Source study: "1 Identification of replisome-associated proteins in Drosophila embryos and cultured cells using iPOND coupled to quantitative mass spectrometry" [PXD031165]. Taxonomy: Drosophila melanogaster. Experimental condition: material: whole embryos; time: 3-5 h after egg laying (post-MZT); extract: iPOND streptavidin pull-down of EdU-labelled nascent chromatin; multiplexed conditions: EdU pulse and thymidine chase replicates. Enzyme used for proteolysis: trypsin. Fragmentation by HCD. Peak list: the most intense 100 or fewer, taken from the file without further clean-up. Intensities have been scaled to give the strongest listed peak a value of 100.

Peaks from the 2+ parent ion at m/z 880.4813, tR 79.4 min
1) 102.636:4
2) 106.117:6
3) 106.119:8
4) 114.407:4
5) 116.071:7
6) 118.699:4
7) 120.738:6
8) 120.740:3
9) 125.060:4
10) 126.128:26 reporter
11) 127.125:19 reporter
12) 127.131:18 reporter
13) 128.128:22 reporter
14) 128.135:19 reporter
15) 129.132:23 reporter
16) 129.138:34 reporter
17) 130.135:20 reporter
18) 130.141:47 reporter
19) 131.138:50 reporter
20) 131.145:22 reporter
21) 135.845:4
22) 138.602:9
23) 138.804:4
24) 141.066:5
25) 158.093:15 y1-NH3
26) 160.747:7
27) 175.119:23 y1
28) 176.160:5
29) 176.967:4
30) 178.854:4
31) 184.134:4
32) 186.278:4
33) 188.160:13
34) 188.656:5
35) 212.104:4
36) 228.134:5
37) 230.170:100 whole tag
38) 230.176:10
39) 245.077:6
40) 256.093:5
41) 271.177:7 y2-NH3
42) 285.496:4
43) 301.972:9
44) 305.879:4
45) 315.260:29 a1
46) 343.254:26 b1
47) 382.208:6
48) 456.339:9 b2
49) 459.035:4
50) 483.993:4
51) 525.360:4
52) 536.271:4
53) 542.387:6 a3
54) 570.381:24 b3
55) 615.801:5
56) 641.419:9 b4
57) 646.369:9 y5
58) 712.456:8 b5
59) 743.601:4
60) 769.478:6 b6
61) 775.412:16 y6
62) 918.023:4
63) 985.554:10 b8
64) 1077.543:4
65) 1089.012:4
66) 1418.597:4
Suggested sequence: [+229.1629]-LLNAAGTDEMVQLR
P(correct): 99%
Modifications: a TMT 6/10/11-plex tag on the N-terminus; Error: -1.2 ppm; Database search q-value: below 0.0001